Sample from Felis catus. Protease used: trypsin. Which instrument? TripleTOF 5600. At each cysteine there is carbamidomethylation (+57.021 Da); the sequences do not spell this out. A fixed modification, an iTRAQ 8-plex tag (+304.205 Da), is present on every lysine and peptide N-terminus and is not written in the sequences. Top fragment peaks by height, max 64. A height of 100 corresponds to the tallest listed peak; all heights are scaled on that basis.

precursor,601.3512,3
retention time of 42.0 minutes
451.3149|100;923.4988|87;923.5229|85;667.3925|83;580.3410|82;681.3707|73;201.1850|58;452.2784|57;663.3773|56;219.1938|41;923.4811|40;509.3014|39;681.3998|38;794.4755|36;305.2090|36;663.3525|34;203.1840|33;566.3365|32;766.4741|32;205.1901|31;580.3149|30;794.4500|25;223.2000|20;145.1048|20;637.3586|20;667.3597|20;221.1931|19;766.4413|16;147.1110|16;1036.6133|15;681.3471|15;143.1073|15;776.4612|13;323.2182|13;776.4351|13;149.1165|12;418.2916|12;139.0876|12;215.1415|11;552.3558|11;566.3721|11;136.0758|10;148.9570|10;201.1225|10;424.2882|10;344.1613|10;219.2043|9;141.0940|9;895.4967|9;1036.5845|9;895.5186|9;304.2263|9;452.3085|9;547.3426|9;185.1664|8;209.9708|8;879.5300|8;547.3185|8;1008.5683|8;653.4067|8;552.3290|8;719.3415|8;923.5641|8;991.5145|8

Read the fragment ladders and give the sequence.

A precursor at m/z 601.3512 with charge 3+ means a neutral mass of 1801.032 Da.

y series read C-terminus first; origin at water plus a proton (19.018):
y1 451.3149: +432.2971 = K(+304.21)
y2 566.3365: +115.0216 = D
y3 667.3925: +101.0560 = T
y4 766.4741: +99.0816 = V
How far from the last y ion to MH+? 1035.56 = an unresolved gap

b series (read from the N-terminus; start 1.007, a proton):
b1 452.2784: +451.2711 = F with the terminal +304.21
b2 509.3014: +57.0230 = G
b3 580.3410: +71.0396 = A
b4 681.3998: +101.0588 = T
b5 794.4755: +113.0757 = L/I
b6 923.5229: +129.0474 = E

Given the precursor mass, the b ion at 923.5229 and the y ion at 766.4741 break bonds that are 113.05 apart: L/I

With a calculated mass of 1801.045 Da, FGATLEIVTDK is the matched peptide. Telling L from I takes more than these masses.

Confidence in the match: 0.99
Ions assigned: internal-VT 201.1225, a1 424.2882, y1 451.3149, b1 452.2784, b2 509.3014, y7-H2O²⁺ 552.3290, y2 566.3365, b3 580.3410, b4-H2O 663.3773, y3 667.3925, b4 681.3998, y4 766.4741, b5-H2O 776.4612, b5 794.4755, y5 879.5300, a6 895.5186, b6 923.5229, y6 1008.5683, b7 1036.5845